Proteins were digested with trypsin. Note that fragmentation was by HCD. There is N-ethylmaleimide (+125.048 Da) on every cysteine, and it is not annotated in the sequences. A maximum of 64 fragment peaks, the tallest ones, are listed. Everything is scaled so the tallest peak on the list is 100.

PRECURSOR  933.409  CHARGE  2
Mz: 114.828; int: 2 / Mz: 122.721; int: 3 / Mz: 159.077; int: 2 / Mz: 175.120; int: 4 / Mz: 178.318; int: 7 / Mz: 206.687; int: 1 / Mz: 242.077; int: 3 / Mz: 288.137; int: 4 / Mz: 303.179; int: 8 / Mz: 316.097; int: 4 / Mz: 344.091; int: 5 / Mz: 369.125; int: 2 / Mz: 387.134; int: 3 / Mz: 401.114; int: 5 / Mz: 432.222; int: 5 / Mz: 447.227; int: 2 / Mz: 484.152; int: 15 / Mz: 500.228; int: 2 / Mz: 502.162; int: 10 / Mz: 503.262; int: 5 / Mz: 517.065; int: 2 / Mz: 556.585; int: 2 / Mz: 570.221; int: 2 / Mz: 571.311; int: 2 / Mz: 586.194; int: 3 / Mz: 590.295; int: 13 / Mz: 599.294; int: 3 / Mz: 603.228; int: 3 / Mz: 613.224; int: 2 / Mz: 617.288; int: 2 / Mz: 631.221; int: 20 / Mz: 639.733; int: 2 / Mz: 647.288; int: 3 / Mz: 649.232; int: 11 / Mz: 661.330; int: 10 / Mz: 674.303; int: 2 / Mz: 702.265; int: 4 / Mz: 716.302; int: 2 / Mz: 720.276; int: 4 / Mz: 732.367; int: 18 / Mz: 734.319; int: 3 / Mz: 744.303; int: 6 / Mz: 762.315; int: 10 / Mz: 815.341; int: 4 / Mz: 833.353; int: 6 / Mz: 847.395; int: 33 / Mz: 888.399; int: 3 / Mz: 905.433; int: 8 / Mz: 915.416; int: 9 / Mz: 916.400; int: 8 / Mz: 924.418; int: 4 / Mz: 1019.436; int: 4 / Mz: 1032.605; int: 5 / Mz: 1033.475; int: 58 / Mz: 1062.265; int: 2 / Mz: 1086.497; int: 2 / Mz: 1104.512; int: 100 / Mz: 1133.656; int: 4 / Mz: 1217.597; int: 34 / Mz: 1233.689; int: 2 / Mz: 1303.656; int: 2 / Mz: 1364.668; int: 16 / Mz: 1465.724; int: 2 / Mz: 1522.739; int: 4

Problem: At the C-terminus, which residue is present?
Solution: It is arginine (R).

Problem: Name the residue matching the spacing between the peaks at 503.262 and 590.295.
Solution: Observed 87.033, residue mass 87.032, matched to serine (S).

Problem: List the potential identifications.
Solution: {"DCGTFIAWDAASAEQR": "99%"}

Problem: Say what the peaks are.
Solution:
175.120 y1
303.179 y2
432.222 y3
503.262 y4
590.295 y5
661.330 y6
732.367 y7
847.395 y8
1033.475 y9
1104.512 y10
1217.597 y11
1364.668 y12
1465.724 y13
1522.739 y14
344.091 b2
401.114 b3
502.162 b4
649.232 b5
762.315 b6
833.353 b7
1019.436 b8
1086.497 y10-H2O
484.152 b4-H2O
631.221 b5-H2O
744.303 b6-H2O
815.341 b7-H2O
316.097 a2
734.319 a6
924.418 p-H2O²⁺
159.077 internal GT
369.125 internal CGT-H2O
387.134 internal CGT

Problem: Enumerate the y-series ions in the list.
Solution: y1, y2, y3, y4, y5, y6, y7, y8, y9, y10, y11, y12, y13 and y14.